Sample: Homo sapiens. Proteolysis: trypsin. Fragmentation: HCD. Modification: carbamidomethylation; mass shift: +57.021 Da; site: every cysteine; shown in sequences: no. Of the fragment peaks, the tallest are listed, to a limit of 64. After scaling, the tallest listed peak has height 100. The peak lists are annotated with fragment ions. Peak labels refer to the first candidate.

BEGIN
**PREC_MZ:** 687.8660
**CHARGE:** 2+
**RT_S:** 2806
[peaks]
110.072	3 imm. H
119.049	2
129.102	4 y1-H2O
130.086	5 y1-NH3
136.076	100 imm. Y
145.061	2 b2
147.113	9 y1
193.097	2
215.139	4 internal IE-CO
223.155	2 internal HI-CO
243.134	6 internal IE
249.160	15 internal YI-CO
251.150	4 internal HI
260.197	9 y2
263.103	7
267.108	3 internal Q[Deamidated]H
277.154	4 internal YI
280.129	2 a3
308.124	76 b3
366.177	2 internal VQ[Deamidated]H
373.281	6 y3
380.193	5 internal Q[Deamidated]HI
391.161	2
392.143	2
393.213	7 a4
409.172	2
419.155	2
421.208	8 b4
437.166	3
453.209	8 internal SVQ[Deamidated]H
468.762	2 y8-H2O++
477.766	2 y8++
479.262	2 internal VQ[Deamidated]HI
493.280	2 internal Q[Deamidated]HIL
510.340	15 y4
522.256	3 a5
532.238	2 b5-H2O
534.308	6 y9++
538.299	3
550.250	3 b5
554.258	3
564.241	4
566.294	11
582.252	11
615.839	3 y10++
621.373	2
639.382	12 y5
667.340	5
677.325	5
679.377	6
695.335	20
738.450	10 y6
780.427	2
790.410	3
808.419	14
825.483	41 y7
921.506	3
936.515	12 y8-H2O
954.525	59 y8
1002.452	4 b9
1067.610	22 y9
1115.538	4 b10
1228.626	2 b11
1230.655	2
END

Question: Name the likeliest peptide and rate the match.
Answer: SGYIESVQ[Deamidated]HILK - 0.99

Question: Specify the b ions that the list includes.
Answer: b2, b3, b4, b5, b9, b10 and b11.